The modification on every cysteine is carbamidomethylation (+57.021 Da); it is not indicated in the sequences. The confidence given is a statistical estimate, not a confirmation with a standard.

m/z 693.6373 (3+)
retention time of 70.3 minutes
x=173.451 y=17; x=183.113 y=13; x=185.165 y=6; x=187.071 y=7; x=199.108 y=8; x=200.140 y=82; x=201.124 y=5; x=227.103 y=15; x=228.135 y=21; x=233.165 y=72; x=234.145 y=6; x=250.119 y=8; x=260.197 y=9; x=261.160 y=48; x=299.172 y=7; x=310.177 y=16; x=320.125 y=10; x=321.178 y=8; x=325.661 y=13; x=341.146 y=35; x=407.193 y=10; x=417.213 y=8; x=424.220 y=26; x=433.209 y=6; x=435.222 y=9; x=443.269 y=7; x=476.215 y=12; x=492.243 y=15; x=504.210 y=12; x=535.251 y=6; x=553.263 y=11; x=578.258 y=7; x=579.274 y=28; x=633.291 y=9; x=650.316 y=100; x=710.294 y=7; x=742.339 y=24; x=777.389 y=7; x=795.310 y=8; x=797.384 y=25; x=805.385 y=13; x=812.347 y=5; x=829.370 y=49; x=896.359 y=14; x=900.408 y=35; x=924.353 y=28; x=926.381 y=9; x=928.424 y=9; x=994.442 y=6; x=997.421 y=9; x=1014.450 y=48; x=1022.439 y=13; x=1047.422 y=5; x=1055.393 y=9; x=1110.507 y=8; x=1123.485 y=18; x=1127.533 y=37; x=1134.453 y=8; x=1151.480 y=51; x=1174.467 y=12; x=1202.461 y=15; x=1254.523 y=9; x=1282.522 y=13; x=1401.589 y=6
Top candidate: NIYREECGEMFPENYK - 0.99
Modifications: only the fixed ones | Formula: C90H131N23O30S2 | Precursor error: +1.3 ppm | Share of listed intensity explained: 45% | Protein: Pyruvate, phosphate dikinase (ppdK, D5RDT8)
Annotation:
200.14 → a2
228.14 → b2
310.18 → y2
325.66 → y5(2+)
341.15 → internal PEN
407.19 → y3-NH3
424.22 → y3
504.21 → internal PENY
535.25 → y4-H2O
553.26 → y4
578.26 → internal YREE
633.29 → y5-NH3
650.32 → y5
777.39 → a6
797.38 → y6
805.39 → b6
926.38 → y14(2+)
928.42 → y7
994.44 → a8
1022.44 → b8
1123.49 → a9
1134.45 → b9-NH3
1151.48 → b9
1254.52 → a10
1282.52 → b10
Further peaks fit a co-eluting peptide: FLLNASYSGNSSK (2+, m/z 694.35): y2 234.15, b2 261.16, y3 321.18, y4 435.22, y5 492.24, y6 579.27, y7 742.34, y8 829.37, y9 900.41, y10 1014.45, y11 1127.53

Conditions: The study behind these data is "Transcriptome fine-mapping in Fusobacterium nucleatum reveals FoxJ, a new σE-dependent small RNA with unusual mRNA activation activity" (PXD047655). The material is from Fusobacterium nucleatum subsp. nucleatum ATCC 23726. Experimental condition: strain: ATCC 23726; material: cells; genome: NZ_CP028109.1. Protein cleavage by trypsin. Instrument = Orbitrap Fusion; fragmentation = HCD.